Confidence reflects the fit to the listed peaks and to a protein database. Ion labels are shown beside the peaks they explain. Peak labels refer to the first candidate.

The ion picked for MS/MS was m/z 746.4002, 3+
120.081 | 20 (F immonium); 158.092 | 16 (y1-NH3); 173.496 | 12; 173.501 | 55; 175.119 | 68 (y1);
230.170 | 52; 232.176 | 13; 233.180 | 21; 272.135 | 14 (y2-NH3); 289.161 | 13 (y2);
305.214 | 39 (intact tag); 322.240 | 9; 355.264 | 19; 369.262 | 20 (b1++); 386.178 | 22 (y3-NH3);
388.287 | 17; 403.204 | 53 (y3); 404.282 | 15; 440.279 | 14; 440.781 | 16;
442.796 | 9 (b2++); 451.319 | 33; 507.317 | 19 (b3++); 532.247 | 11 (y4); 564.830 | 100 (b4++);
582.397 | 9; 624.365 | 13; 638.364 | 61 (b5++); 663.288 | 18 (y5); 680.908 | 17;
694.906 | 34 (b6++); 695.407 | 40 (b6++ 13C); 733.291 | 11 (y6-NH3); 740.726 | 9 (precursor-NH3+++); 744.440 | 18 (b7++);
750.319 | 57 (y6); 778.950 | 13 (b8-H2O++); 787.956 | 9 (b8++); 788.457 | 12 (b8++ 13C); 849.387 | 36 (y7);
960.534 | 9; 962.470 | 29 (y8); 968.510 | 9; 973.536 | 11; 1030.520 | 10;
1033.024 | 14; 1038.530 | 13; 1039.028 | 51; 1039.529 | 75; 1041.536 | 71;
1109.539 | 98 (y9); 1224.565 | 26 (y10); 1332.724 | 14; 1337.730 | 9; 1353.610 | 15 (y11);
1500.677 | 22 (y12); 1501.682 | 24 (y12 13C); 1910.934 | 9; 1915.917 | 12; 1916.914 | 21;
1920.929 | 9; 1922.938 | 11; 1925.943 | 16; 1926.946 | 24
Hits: {"(tmtpro)-K(tmtpro)FEDFLVSMENNR": "99%"}
Modified residues: a TMTpro tag on the N-terminus and a TMTpro tag on K1
Molecular formula: C87[13C]14H159N21[15N]4O29S
Theoretical neutral mass: 2236.1807 Da
Error: -0.9 ppm
Matched intensity: 57%
Bond coverage: 12 of 12
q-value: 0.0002
Measured neutral mass: 2236.179 Da
Residues whose order the peaks leave open: none

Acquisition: The biological source of the sample is Rattus norvegicus. Peptides were produced with trypsin as the protease. How were the spectra acquired? On Orbitrap Fusion, using HCD.